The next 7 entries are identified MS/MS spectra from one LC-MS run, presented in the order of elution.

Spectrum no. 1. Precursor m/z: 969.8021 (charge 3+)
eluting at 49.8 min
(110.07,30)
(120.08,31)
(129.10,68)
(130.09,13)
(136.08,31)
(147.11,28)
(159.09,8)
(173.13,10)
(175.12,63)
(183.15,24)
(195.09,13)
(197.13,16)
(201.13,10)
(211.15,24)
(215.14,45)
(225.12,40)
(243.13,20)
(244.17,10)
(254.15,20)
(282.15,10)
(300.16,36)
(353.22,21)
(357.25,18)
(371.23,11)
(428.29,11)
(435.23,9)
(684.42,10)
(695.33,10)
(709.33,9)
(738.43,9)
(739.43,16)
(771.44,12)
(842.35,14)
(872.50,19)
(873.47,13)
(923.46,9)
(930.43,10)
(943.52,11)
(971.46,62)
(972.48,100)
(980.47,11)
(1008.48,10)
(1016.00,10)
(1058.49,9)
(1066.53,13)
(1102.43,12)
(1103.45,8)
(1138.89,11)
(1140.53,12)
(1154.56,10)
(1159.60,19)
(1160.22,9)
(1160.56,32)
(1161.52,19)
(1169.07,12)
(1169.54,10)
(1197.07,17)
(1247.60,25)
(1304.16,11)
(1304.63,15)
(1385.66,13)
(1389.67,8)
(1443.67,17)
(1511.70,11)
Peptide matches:
1. LSSFLPKEDEQDMEVDTATSGAQAPIK, 0.90
Modified residues: none; Intensity explained: 23%; Cleavages seen: 11 of 26; Precursor neutral mass: 2906.384 Da
Peaks accounted for:
(110.07,30) "?"
(120.08,31) "imm F"
(129.10,68) "y1-H2O"
(130.09,13) "y1-NH3"
(136.08,31) "?"
(147.11,28) "y1"
(159.09,8) "?"
(173.13,10) "a2"
(175.12,63) "?"
(183.15,24) "?"
(195.09,13) "?"
(197.13,16) "?"
(201.13,10) "b2"
(211.15,24) "?"
(215.14,45) "?"
(225.12,40) "?"
(243.13,20) "?"
(244.17,10) "?"
(254.15,20) "?"
(282.15,10) "?"
(300.16,36) "?"
(353.22,21) "?"
(357.25,18) "y3"
(371.23,11) "?"
(428.29,11) "y4"
(435.23,9) "b4"
(684.42,10) "y7"
(695.33,10) "b12++"
(709.33,9) "?"
(738.43,9) "?"
(739.43,16) "?"
(771.44,12) "y8"
(842.35,14) "?"
(872.50,19) "y9"
(873.47,13) "?"
(923.46,9) "?"
(930.43,10) "?"
(943.52,11) "y10"
(971.46,62) "?"
(972.48,100) "?"
(980.47,11) "?"
(1008.48,10) "?"
(1016.00,10) "?"
(1058.49,9) "?"
(1066.53,13) "?"
(1102.43,12) "?"
(1103.45,8) "?"
(1138.89,11) "?"
(1140.53,12) "?"
(1154.56,10) "?"
(1159.60,19) "y12"
(1160.22,9) "?"
(1160.56,32) "?"
(1161.52,19) "?"
(1169.07,12) "?"
(1169.54,10) "?"
(1197.07,17) "?"
(1247.60,25) "?"
(1304.16,11) "?"
(1304.63,15) "?"
(1385.66,13) "?"
(1389.67,8) "b12"
(1443.67,17) "?"
(1511.70,11) "?"

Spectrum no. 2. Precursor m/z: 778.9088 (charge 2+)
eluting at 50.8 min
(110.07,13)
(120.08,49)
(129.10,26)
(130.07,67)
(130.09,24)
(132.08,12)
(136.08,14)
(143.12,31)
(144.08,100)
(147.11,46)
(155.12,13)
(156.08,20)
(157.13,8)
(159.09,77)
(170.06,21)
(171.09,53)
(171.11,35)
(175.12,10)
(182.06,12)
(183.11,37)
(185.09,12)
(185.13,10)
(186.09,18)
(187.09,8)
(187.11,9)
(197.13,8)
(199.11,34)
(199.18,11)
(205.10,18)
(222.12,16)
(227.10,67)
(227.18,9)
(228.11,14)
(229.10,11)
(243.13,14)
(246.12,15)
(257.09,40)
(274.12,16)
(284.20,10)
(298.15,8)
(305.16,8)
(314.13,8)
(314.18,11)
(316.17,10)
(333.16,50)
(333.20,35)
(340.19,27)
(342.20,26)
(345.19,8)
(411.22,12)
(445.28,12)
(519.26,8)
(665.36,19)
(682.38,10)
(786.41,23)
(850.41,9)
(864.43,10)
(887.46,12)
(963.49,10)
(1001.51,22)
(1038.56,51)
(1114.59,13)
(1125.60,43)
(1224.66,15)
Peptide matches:
1. FGQVSPYLGYNALK, 0.99
Modified residues: none; Intensity explained: 27%; Cleavages seen: 7 of 13; Precursor neutral mass: 1555.803 Da
Peaks accounted for:
(110.07,13) "?"
(120.08,49) "imm F"
(129.10,26) "y1-H2O"
(130.07,67) "?"
(130.09,24) "y1-NH3"
(132.08,12) "?"
(136.08,14) "imm Y"
(143.12,31) "?"
(144.08,100) "?"
(147.11,46) "y1"
(155.12,13) "?"
(156.08,20) "?"
(157.13,8) "?"
(159.09,77) "?"
(170.06,21) "?"
(171.09,53) "?"
(171.11,35) "?"
(175.12,10) "?"
(182.06,12) "?"
(183.11,37) "?"
(185.09,12) "?"
(185.13,10) "?"
(186.09,18) "?"
(187.09,8) "b2-H2O"
(187.11,9) "?"
(197.13,8) "?"
(199.11,34) "?"
(199.18,11) "?"
(205.10,18) "b2"
(222.12,16) "?"
(227.10,67) "?"
(227.18,9) "?"
(228.11,14) "?"
(229.10,11) "?"
(243.13,14) "?"
(246.12,15) "?"
(257.09,40) "?"
(274.12,16) "?"
(284.20,10) "?"
(298.15,8) "?"
(305.16,8) "a3"
(314.13,8) "?"
(314.18,11) "?"
(316.17,10) "?"
(333.16,50) "b3"
(333.20,35) "?"
(340.19,27) "?"
(342.20,26) "?"
(345.19,8) "?"
(411.22,12) "?"
(445.28,12) "y4"
(519.26,8) "b5"
(665.36,19) "y6"
(682.38,10) "?"
(786.41,23) "?"
(850.41,9) "?"
(864.43,10) "?"
(887.46,12) "?"
(963.49,10) "?"
(1001.51,22) "?"
(1038.56,51) "y9"
(1114.59,13) "?"
(1125.60,43) "y10"
(1224.66,15) "y11"
Probable co-eluting peptide: LLDVLNTPSEAVQR, charge 2, m/z 777.93; its peaks: y1 175.12, b2 227.18, b3 342.20, y7 786.41, y8 887.46, y9 1001.51, y10 1114.59

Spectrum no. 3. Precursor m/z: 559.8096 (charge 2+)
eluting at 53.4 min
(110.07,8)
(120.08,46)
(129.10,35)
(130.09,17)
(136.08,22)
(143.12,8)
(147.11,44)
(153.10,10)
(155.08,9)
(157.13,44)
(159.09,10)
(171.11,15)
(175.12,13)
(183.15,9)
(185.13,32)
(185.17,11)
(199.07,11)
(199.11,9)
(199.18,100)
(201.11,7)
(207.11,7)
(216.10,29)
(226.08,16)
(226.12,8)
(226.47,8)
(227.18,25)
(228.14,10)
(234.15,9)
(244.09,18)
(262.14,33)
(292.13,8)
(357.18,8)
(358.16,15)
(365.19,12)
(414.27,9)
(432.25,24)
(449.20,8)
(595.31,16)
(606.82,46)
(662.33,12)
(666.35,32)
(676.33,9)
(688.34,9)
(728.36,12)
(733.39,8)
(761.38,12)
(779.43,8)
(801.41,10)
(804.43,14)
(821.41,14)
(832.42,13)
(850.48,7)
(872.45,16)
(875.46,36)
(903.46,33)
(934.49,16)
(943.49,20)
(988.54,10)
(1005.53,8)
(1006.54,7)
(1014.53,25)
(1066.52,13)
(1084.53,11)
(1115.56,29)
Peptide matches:
1. IALDELVMSK, 0.99
Modified residues: none; Intensity explained: 20%; Cleavages seen: 6 of 9; Precursor neutral mass: 1117.605 Da
Peaks accounted for:
(110.07,8) "?"
(120.08,46) "?"
(129.10,35) "y1-H2O"
(130.09,17) "y1-NH3"
(136.08,22) "?"
(143.12,8) "?"
(147.11,44) "y1"
(153.10,10) "?"
(155.08,9) "?"
(157.13,44) "a2"
(159.09,10) "?"
(171.11,15) "?"
(175.12,13) "?"
(183.15,9) "?"
(185.13,32) "b2"
(185.17,11) "?"
(199.07,11) "?"
(199.11,9) "?"
(199.18,100) "?"
(201.11,7) "?"
(207.11,7) "?"
(216.10,29) "?"
(226.08,16) "?"
(226.12,8) "?"
(226.47,8) "?"
(227.18,25) "?"
(228.14,10) "?"
(234.15,9) "y2"
(244.09,18) "?"
(262.14,33) "?"
(292.13,8) "?"
(357.18,8) "?"
(358.16,15) "?"
(365.19,12) "y3"
(414.27,9) "?"
(432.25,24) "?"
(449.20,8) "?"
(595.31,16) "?"
(606.82,46) "?"
(662.33,12) "?"
(666.35,32) "?"
(676.33,9) "?"
(688.34,9) "?"
(728.36,12) "?"
(733.39,8) "?"
(761.38,12) "?"
(779.43,8) "?"
(801.41,10) "?"
(804.43,14) "?"
(821.41,14) "y7"
(832.42,13) "?"
(850.48,7) "?"
(872.45,16) "?"
(875.46,36) "?"
(903.46,33) "?"
(934.49,16) "y8"
(943.49,20) "?"
(988.54,10) "?"
(1005.53,8) "y9"
(1006.54,7) "?"
(1014.53,25) "?"
(1066.52,13) "?"
(1084.53,11) "?"
(1115.56,29) "?"

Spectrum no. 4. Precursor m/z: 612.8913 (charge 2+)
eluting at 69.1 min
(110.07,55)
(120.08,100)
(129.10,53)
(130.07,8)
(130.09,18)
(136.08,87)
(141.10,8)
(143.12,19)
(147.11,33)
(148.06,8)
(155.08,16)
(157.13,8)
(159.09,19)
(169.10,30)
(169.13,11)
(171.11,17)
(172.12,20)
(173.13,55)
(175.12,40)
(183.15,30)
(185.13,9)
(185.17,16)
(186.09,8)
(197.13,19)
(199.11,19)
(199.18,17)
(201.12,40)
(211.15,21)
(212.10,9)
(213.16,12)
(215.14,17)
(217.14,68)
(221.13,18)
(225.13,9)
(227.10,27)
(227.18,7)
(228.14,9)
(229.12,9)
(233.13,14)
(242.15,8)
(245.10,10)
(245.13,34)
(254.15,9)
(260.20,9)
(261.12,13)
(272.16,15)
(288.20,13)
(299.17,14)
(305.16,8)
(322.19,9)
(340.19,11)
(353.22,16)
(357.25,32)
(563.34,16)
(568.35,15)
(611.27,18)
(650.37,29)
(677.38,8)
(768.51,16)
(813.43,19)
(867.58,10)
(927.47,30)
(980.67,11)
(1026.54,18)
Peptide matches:
1. MIIVANLLPLK, 0.99
Modified residues: none; Intensity explained: 20%; Cleavages seen: 6 of 10; Precursor neutral mass: 1223.768 Da
Peaks accounted for:
(110.07,55) "?"
(120.08,100) "?"
(129.10,53) "y1-H2O"
(130.07,8) "?"
(130.09,18) "y1-NH3"
(136.08,87) "?"
(141.10,8) "?"
(143.12,19) "?"
(147.11,33) "y1"
(148.06,8) "?"
(155.08,16) "?"
(157.13,8) "?"
(159.09,19) "?"
(169.10,30) "?"
(169.13,11) "?"
(171.11,17) "?"
(172.12,20) "?"
(173.13,55) "?"
(175.12,40) "?"
(183.15,30) "?"
(185.13,9) "?"
(185.17,16) "?"
(186.09,8) "?"
(197.13,19) "?"
(199.11,19) "?"
(199.18,17) "?"
(201.12,40) "?"
(211.15,21) "?"
(212.10,9) "?"
(213.16,12) "?"
(215.14,17) "?"
(217.14,68) "a2"
(221.13,18) "?"
(225.13,9) "?"
(227.10,27) "?"
(227.18,7) "?"
(228.14,9) "?"
(229.12,9) "?"
(233.13,14) "?"
(242.15,8) "?"
(245.10,10) "?"
(245.13,34) "b2"
(254.15,9) "?"
(260.20,9) "y2"
(261.12,13) "?"
(272.16,15) "?"
(288.20,13) "?"
(299.17,14) "?"
(305.16,8) "?"
(322.19,9) "?"
(340.19,11) "?"
(353.22,16) "?"
(357.25,32) "y3"
(563.34,16) "?"
(568.35,15) "?"
(611.27,18) "?"
(650.37,29) "?"
(677.38,8) "?"
(768.51,16) "y7"
(813.43,19) "?"
(867.58,10) "y8"
(927.47,30) "?"
(980.67,11) "?"
(1026.54,18) "?"

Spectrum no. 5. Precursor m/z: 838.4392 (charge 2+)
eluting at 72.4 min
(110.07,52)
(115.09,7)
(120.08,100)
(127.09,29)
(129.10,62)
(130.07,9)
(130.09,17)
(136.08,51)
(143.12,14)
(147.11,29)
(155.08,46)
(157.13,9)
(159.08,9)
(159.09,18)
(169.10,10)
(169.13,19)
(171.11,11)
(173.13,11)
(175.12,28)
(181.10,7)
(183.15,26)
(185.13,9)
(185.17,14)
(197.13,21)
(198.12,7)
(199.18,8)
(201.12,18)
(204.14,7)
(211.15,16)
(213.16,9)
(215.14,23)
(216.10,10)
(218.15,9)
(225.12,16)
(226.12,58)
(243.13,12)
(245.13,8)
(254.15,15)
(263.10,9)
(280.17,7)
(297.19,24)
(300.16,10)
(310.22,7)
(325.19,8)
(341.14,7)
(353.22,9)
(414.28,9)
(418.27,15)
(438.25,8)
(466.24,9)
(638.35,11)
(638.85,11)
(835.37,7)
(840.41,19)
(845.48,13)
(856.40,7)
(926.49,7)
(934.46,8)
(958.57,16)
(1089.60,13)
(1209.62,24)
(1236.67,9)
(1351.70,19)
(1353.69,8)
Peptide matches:
1. GPAVDFMLEQAVSLAK, 0.99
Modified residues: none; Intensity explained: 43%; Cleavages seen: 9 of 15; Precursor neutral mass: 1674.864 Da
Peaks accounted for:
(110.07,52) "?"
(115.09,7) "?"
(120.08,100) "imm F"
(127.09,29) "a2"
(129.10,62) "y1-H2O"
(130.07,9) "?"
(130.09,17) "y1-NH3"
(136.08,51) "?"
(143.12,14) "?"
(147.11,29) "y1"
(155.08,46) "b2"
(157.13,9) "?"
(159.08,9) "?"
(159.09,18) "?"
(169.10,10) "?"
(169.13,19) "?"
(171.11,11) "?"
(173.13,11) "?"
(175.12,28) "?"
(181.10,7) "?"
(183.15,26) "?"
(185.13,9) "?"
(185.17,14) "?"
(197.13,21) "?"
(198.12,7) "a3"
(199.18,8) "?"
(201.12,18) "y2-NH3"
(204.14,7) "?"
(211.15,16) "?"
(213.16,9) "?"
(215.14,23) "?"
(216.10,10) "?"
(218.15,9) "y2"
(225.12,16) "?"
(226.12,58) "b3"
(243.13,12) "?"
(245.13,8) "?"
(254.15,15) "?"
(263.10,9) "?"
(280.17,7) "?"
(297.19,24) "a4"
(300.16,10) "?"
(310.22,7) "?"
(325.19,8) "b4"
(341.14,7) "?"
(353.22,9) "?"
(414.28,9) "?"
(418.27,15) "y4"
(438.25,8) "?"
(466.24,9) "?"
(638.35,11) "?"
(638.85,11) "?"
(835.37,7) "?"
(840.41,19) "?"
(845.48,13) "y8"
(856.40,7) "?"
(926.49,7) "?"
(934.46,8) "?"
(958.57,16) "?"
(1089.60,13) "y10"
(1209.62,24) "?"
(1236.67,9) "y11"
(1351.70,19) "y12"
(1353.69,8) "?"

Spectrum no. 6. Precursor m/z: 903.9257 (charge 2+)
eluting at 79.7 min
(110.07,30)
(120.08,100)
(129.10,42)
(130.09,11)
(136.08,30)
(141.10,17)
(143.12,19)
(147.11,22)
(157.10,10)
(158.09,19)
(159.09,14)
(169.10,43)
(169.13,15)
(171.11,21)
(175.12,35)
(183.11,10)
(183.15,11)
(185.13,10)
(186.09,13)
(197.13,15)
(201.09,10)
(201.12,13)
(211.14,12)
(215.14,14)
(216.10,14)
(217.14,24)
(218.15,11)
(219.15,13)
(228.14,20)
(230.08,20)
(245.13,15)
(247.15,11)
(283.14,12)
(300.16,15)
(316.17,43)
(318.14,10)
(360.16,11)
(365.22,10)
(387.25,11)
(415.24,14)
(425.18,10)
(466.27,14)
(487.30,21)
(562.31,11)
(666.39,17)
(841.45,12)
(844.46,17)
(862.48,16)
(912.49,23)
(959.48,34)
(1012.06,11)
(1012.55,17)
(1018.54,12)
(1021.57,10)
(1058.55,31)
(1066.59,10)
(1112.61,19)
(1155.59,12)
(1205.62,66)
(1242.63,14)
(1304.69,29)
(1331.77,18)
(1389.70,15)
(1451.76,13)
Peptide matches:
1. NDGNFM[Oxidation]SLADFLTFAK, 0.99
Modified residues: oxidation on M6; Intensity explained: 28%; Cleavages seen: 8 of 15; Precursor neutral mass: 1805.837 Da
Peaks accounted for:
(110.07,30) "?"
(120.08,100) "imm F"
(129.10,42) "y1-H2O"
(130.09,11) "y1-NH3"
(136.08,30) "?"
(141.10,17) "?"
(143.12,19) "?"
(147.11,22) "y1"
(157.10,10) "?"
(158.09,19) "?"
(159.09,14) "?"
(169.10,43) "?"
(169.13,15) "?"
(171.11,21) "?"
(175.12,35) "?"
(183.11,10) "?"
(183.15,11) "?"
(185.13,10) "?"
(186.09,13) "?"
(197.13,15) "?"
(201.09,10) "?"
(201.12,13) "y2-NH3"
(211.14,12) "?"
(215.14,14) "?"
(216.10,14) "?"
(217.14,24) "?"
(218.15,11) "y2"
(219.15,13) "?"
(228.14,20) "?"
(230.08,20) "b2"
(245.13,15) "?"
(247.15,11) "?"
(283.14,12) "?"
(300.16,15) "int(LAD)"
(316.17,43) "?"
(318.14,10) "?"
(360.16,11) "?"
(365.22,10) "y3"
(387.25,11) "?"
(415.24,14) "?"
(425.18,10) "?"
(466.27,14) "y4"
(487.30,21) "?"
(562.31,11) "?"
(666.39,17) "?"
(841.45,12) "y7"
(844.46,17) "?"
(862.48,16) "?"
(912.49,23) "y8"
(959.48,34) "?"
(1012.06,11) "?"
(1012.55,17) "?"
(1018.54,12) "?"
(1021.57,10) "?"
(1058.55,31) "?"
(1066.59,10) "?"
(1112.61,19) "y10"
(1155.59,12) "?"
(1205.62,66) "?"
(1242.63,14) "y11-NH3"
(1304.69,29) "?"
(1331.77,18) "?"
(1389.70,15) "y12-NH3"
(1451.76,13) "?"

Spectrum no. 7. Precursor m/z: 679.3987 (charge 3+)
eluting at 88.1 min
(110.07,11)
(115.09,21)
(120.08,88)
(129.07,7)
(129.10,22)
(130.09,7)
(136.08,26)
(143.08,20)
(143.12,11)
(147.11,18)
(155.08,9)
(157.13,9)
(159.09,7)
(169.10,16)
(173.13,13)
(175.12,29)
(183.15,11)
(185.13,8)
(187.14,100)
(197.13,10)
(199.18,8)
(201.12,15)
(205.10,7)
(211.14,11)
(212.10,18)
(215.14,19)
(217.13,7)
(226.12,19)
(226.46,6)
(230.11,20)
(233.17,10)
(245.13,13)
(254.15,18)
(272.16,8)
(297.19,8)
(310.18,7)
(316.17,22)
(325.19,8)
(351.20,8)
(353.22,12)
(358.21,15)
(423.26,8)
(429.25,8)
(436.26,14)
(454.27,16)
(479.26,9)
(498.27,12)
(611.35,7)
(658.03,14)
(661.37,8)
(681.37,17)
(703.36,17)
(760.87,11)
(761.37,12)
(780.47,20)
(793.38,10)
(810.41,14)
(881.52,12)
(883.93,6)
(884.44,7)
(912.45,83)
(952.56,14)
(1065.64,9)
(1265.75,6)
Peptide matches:
1. AASLPAFISLLATPFILYK, 0.99
Modified residues: none; Intensity explained: 38%; Cleavages seen: 10 of 18; Precursor neutral mass: 2035.174 Da
Peaks accounted for:
(110.07,11) "?"
(115.09,21) "a2"
(120.08,88) "imm F"
(129.07,7) "?"
(129.10,22) "y1-H2O"
(130.09,7) "y1-NH3"
(136.08,26) "imm Y"
(143.08,20) "b2"
(143.12,11) "?"
(147.11,18) "y1"
(155.08,9) "?"
(157.13,9) "?"
(159.09,7) "?"
(169.10,16) "?"
(173.13,13) "?"
(175.12,29) "?"
(183.15,11) "?"
(185.13,8) "?"
(187.14,100) "?"
(197.13,10) "?"
(199.18,8) "?"
(201.12,15) "?"
(205.10,7) "?"
(211.14,11) "?"
(212.10,18) "b3-H2O"
(215.14,19) "?"
(217.13,7) "?"
(226.12,19) "?"
(226.46,6) "?"
(230.11,20) "b3"
(233.17,10) "?"
(245.13,13) "?"
(254.15,18) "int(ASL-H2O)"
(272.16,8) "int(ASL)"
(297.19,8) "?"
(310.18,7) "y2"
(316.17,22) "int(PAF)"
(325.19,8) "b4-H2O"
(351.20,8) "?"
(353.22,12) "?"
(358.21,15) "int(PFI)"
(423.26,8) "y3"
(429.25,8) "int(LPAF)"
(436.26,14) "?"
(454.27,16) "?"
(479.26,9) "?"
(498.27,12) "?"
(611.35,7) "?"
(658.03,14) "?"
(661.37,8) "?"
(681.37,17) "?"
(703.36,17) "?"
(760.87,11) "?"
(761.37,12) "?"
(780.47,20) "y6"
(793.38,10) "?"
(810.41,14) "?"
(881.52,12) "y7"
(883.93,6) "?"
(884.44,7) "?"
(912.45,83) "?"
(952.56,14) "y8"
(1065.64,9) "y9"
(1265.75,6) "y11"

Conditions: Proteolysis: trypsin. Precursors were fragmented using HCD.